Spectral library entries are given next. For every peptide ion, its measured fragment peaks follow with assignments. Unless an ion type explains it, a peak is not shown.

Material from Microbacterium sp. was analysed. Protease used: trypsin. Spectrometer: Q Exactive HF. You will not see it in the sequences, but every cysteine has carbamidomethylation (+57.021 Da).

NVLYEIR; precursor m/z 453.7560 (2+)
72.081 391 immonium V
86.097 458 immonium L/I
136.075 64 immonium Y
175.118 205 y_1
186.123 999 a_2
214.120 319 b_2
288.202 221 y_2
580.306 289 y_4
693.394 429 y_5
How sure: confident

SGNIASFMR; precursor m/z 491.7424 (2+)
86.097 999 immonium L/I
87.056 603 immonium N
112.087 37 immonium R-NH3
117.066 77 a_2
120.081 246 immonium F
145.061 230 b_2
175.119 288 y_1
259.104 470 b_3
289.132 50 y_2-NH3
540.261 412 y_4
611.299 765 y_5
724.383 151 y_6
How sure: confident